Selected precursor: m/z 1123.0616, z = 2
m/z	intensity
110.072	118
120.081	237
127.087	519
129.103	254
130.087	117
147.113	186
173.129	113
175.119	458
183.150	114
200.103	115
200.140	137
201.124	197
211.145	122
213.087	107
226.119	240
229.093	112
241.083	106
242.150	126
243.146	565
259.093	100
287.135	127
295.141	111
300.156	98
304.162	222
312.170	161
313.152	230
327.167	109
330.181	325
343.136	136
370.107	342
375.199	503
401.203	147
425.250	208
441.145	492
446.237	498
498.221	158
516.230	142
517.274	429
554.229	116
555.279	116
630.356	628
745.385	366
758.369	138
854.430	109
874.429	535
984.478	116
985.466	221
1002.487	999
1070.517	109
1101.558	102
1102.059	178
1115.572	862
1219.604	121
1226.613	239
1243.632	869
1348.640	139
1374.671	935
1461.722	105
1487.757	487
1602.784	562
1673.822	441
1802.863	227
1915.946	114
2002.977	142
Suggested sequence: [+43.0058]-AKSLEADLMQLQEDLAAAER [secure]
PTMs: carbamylation on the N-terminus; Elemental formula: C93H157N27O35S; Calculated mass: 2244.1056 Da; Precursor error: +1.4 ppm; Matched intensity: 73%; Bond coverage: 18 of 19; Organism: Homo sapiens; Order not shown by the fragments: A1-K2
Annotated peaks: 175.12 = y1; 304.16 = y2; 375.20 = y3; 446.24 = y4; 517.27 = y5; 630.36 = y6; 745.39 = y7; 874.43 = y8; 1115.57 = y10; 1374.67 = y12; 1487.76 = y13; 1602.78 = y14; 1673.82 = y15; 1802.86 = y16; 1915.95 = y17; 2002.98 = y18; 243.15 = b2; 330.18 = b3; 758.37 = b7; 1002.49 = b9; 1243.63 = b11; 287.14 = y2-NH3; 226.12 = b2-NH3; 312.17 = b3-H2O; 313.15 = b3-NH3; 425.25 = b4-H2O; 555.28 = b5-NH3; 854.43 = b8-NH3; 984.48 = b9-H2O; 985.47 = b9-NH3; 1226.61 = b11-NH3; 173.13 = internal SL-CO; 201.12 = internal SL; 242.15 = internal QL; 300.16 = internal ADL; 401.20 = internal SLEA

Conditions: The specimen is from Homo sapiens. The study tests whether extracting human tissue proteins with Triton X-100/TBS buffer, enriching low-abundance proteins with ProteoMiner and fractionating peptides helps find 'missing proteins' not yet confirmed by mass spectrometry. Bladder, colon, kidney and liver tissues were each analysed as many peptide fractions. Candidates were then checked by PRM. Conditions of this sample: material: kidney tissue; method: LC-MS/MS, Q Exactive HF. Digestion enzyme: trypsin. The spectra were recorded with HCD fragmentation.